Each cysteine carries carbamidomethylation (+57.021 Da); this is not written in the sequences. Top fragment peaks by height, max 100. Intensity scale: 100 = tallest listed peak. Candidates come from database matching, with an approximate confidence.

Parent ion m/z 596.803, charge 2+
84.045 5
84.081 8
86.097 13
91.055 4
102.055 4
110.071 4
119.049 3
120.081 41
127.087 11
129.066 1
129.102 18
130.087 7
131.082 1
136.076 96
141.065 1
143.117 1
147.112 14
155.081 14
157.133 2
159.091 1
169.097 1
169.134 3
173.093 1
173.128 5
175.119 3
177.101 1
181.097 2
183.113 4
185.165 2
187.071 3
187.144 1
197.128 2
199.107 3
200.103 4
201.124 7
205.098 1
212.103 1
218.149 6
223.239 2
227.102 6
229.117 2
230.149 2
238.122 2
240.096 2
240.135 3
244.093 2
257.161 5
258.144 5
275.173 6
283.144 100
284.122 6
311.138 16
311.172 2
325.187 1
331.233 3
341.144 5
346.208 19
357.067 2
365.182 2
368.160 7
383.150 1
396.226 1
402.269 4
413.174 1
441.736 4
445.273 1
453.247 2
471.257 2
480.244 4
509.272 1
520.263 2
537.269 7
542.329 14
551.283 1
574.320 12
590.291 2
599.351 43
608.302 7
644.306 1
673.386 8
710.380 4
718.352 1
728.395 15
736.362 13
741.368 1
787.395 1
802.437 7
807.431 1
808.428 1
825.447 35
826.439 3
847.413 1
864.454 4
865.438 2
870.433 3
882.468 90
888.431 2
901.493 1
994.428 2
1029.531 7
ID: YFGPEGPVAQK, probability 0.99
Modified residues: none | Matched intensity: 79% | Cleavages seen: 10 of 10 | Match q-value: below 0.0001 | Observed mass: 1191.591 Da
Peak assignments: 283.144 = a2, 136.076 = Y immonium, 882.468 = y9, 599.351 = y6, 120.081 = F immonium, 825.447 = y8, 346.208 = y3, 129.102 = y1-H2O, 311.138 = b2, 728.395 = y7, 542.329 = y5, 155.081 = internal GP, 147.112 = y1, 127.087 = internal GP-CO, 84.081 = K-NH3 immonium, 130.087 = y1-NH3, 1029.531 = y10, 368.160 = b3, 227.102 = internal PE, 275.173 = y2, 284.122 = internal GPE, 84.045 = E-H2O immonium, 341.144 = internal GPEG, 258.144 = y2-NH3, 257.161 = y2-H2O, 441.736 = y9^2, 710.380 = y7-H2O, 102.055 = E immonium, 200.103 = internal AQ, 480.244 = internal PEGPV, 864.454 = y9-H2O, 169.134 = internal PV-CO, 199.107 = internal PE-CO, 187.071 = internal EG, 197.128 = internal PV, 865.438 = y9-NH3, 325.187 = internal GPVA, 551.283 = internal PEGPVA, 808.428 = y8-NH3, 205.098 = internal FG, 445.273 = y4, 807.431 = y8-H2O, 396.226 = internal PVAQ, 177.101 = internal FG-CO

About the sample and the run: The sample material stems from Verticillium dahliae JR2. Conditions of this sample: strain: JR2; material: mycelium; medium: potato dextrose medium; time: 72 h growth; extract: GFP-Trap affinity pull-down. The digesting enzyme was trypsin. MS used: Q Exactive HF. Charge deconvolution was applied to those fragments whose charge was readable.